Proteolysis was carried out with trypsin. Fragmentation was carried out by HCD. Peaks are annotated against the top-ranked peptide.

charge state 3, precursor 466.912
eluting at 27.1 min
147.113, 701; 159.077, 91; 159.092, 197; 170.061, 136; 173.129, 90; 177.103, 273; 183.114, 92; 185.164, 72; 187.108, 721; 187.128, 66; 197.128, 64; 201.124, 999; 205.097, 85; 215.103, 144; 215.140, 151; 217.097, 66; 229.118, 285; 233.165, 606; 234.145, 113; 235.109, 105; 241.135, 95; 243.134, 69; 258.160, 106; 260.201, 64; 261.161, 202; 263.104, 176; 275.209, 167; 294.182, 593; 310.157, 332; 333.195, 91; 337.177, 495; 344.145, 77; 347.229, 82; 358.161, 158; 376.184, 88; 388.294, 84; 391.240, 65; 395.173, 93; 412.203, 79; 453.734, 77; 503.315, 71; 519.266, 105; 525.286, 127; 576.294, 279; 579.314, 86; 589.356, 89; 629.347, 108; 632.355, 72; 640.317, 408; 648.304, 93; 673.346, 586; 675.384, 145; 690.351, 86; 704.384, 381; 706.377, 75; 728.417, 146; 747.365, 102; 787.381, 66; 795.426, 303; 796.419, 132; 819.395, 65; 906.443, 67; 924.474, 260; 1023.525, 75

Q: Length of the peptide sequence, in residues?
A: Residue count: 11.

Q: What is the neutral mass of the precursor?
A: The calculation (m/z − 1.00728) × 3 returns 1397.714 Da.

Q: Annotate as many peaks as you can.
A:
147.113 y1
275.209 y2
388.294 y3
503.315 y4
632.355 y5
795.426 y6
924.474 y7
1023.525 y8
261.161 b2
376.184 b3
906.443 y7-H2O
453.734 y7-H2O(2+)
233.165 a2
344.145 int DVE
358.161 int EDI

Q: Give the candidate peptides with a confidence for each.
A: LFDVEYEDIKK
Reliability: 0.99

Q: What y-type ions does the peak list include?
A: y1, y2, y3, y4, y5, y6, y7 and y8.

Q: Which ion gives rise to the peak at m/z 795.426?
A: The signal at m/z 795.426 is annotated y6: the last 6 residues (YEDIKK), charge 1+.

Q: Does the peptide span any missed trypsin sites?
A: 1 found, after K10.